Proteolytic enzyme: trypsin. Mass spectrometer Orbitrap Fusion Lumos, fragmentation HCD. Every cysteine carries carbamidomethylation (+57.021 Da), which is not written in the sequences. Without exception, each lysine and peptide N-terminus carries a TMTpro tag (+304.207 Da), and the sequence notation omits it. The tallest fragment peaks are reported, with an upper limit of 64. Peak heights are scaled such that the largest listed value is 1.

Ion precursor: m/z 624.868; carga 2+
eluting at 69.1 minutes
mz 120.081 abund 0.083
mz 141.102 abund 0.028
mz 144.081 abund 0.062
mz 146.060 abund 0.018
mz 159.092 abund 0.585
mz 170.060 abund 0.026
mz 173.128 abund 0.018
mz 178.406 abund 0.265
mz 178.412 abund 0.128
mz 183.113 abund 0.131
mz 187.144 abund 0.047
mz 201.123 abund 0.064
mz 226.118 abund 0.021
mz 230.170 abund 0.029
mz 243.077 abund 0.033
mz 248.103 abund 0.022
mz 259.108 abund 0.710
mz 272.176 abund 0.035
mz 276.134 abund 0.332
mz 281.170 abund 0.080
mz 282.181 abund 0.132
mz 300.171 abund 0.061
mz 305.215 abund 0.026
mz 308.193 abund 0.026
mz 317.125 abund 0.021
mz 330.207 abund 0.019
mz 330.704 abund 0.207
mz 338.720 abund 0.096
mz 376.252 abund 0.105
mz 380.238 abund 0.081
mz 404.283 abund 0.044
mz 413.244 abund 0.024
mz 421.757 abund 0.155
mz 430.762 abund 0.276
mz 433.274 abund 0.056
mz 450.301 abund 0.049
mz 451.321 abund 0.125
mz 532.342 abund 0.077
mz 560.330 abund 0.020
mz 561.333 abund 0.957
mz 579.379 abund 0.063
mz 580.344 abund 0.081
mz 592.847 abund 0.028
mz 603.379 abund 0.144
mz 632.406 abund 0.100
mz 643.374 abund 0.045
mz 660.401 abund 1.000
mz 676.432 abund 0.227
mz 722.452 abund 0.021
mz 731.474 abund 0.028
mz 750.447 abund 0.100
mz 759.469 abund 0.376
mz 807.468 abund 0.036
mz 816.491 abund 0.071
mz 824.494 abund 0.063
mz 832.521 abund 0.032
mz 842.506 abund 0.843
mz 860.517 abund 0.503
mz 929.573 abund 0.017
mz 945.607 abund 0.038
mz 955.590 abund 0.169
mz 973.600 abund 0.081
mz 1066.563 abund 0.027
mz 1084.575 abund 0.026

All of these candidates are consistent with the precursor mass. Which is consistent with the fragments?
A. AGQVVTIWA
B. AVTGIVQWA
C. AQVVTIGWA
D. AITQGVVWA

A, AGQVVTIWA. b and y ions matched in the spectrum: 8 for A, 3 for B, 4 for C and 3 for D.

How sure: 99%
Assigned peaks: y2 276.134, b1 376.252, b2 433.274, b3 561.333, b4 660.401, b5 759.469, b6 860.517, b7 973.600, b4-NH3 643.374, b6-H2O 842.506, b7-H2O 955.590, a4 632.406, a5 731.474, a6 832.521, a7 945.607, int(VT-CO) 173.128, int(VT-H2O) 183.113, int(VT) 201.123, int(IW-CO) 272.176, int(IW) 300.171, immonium W 159.092, intact tag 305.215